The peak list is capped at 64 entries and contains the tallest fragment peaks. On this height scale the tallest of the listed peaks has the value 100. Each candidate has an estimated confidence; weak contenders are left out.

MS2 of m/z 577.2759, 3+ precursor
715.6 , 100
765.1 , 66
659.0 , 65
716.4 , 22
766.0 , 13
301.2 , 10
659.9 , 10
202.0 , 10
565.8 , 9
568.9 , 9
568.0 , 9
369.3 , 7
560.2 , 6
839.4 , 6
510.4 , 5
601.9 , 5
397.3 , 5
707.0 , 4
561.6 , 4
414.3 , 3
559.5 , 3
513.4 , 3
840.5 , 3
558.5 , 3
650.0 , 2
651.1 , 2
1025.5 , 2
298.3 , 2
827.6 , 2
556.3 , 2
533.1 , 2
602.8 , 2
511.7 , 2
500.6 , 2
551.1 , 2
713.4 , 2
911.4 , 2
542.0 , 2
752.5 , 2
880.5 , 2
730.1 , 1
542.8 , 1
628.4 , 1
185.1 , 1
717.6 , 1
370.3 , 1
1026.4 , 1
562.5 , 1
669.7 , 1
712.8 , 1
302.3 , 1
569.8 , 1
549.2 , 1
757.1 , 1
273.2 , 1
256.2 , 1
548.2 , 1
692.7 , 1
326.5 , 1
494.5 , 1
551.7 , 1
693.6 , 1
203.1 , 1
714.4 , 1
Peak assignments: {"202.0": "b2", "301.2": "b3", "397.3": "b4-NH3", "414.3": "b4", "558.5": "y10++", "601.9": "y11++", "659.0": "y12++", "715.6": "y13++", "765.1": "y14++"}
First choice: SNVINSDSFDNPVGHK
ID confidence: 0.99
Other candidates: none
Mods: none; Molecular formula: C73H112N22O27; Matched intensity: 61%; Bond coverage: 5 of 15; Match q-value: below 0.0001; Order not fixed by the main ion series: S1-N2, D7-K16

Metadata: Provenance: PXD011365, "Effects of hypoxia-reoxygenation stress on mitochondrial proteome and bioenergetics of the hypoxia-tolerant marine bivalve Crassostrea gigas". Species sampled: Magallana gigas. Sample conditions: material: gill mitochondria; extract: phosphoprotein-enriched mitochondrial proteins. Digestion was done with trypsin. MS2 resolution: low (0.5 m/z tolerance).